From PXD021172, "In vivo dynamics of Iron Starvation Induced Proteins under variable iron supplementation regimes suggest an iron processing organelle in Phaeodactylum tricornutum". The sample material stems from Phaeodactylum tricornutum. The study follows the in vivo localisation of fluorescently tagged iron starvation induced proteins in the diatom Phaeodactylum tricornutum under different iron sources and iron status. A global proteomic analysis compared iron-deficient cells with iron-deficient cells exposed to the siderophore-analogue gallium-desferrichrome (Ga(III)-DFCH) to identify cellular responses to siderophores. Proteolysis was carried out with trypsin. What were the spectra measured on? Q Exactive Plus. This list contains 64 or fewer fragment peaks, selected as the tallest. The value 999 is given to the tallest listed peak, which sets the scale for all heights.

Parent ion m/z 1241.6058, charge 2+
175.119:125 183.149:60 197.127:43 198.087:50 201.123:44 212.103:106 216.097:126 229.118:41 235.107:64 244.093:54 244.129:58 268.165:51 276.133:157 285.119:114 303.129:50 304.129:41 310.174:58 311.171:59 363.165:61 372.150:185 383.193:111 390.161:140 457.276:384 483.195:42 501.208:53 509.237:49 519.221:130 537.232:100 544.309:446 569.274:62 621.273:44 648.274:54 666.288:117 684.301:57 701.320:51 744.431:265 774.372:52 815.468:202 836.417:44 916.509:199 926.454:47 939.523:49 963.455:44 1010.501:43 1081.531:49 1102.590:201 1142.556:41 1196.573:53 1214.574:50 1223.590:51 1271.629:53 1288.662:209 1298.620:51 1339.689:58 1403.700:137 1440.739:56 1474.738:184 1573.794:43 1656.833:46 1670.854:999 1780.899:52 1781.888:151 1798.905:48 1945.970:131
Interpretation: SSQSFFQPVADWWTASISPNVK (near certain, 98%)
Modified residues: none
Elemental formula: C115H164N28O34
Calculated monoisotopic mass: 2481.1965 Da
Precursor error: +0.2 ppm
Explained intensity: 80%
Cleavages seen: 15 of 21
From protein: Uncharacterized protein (PHATRDRAFT_48745, B7G885)
Location: 151-172
Taxon: Phaeodactylum tricornutum
Precursor neutral mass: 2481.197 Da
Residues the ladder does not order: S1-Q3, S16-I17, P19-K22
Peak annotations:
197.127: internal-PV
198.087: internal-SQ-H2O
201.123: internal-SI
212.103: internal-PN
216.097: internal-SQ
235.107: internal-SF
268.165: internal-PVA
276.133: internal-FQ
285.119: b3-H2O
303.129: b3
311.171: internal-PNV
363.165: internal-QSF
372.150: b4-H2O
383.193: internal-PVAD
390.161: b4
457.276: y4
509.237: a5
519.221: b5-H2O
537.232: b5
544.309: y5
569.274: internal-PVADW
666.288: b6-H2O
684.301: b6
744.431: y7
815.468: y8
916.509: y9
1081.531: y19-H2O²⁺
1102.590: y10
1271.629: y11-NH3
1288.662: y11
1403.700: y12
1474.738: y13
1573.794: y14
1670.854: y15
1780.899: y16-H2O
1781.888: y16-NH3
1798.905: y16
1945.970: y17